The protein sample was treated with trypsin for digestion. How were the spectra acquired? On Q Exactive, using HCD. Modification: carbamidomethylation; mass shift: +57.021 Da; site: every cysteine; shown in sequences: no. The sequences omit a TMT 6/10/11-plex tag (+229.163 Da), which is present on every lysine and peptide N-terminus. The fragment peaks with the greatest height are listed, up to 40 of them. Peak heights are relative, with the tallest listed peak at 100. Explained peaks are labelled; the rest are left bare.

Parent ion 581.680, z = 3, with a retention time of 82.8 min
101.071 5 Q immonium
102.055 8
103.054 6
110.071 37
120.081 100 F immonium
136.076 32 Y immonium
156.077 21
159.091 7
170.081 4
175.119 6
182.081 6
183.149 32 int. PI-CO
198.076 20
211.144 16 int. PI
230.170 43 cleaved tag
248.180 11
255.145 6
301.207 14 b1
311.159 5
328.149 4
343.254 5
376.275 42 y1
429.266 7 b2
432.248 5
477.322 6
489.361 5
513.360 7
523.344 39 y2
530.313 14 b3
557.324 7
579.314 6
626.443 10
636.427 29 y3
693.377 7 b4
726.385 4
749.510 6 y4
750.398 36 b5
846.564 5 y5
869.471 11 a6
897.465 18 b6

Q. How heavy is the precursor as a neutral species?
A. That works out to 1742.018 Da: (m/z − 1.00728) × 3.

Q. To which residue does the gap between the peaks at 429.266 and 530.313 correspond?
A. Delta = 101.047; match: threonine (T) (residue mass 101.048).

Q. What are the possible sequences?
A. AQTYGFPIIFK
Certainty: 99%

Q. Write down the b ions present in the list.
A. b1, b2, b3, b4, b5 and b6.

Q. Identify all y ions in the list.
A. y1, y2, y3, y4 and y5.

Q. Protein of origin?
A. Pyruvate carboxylase (PC, A0A669BVF8), residues 214 to 224.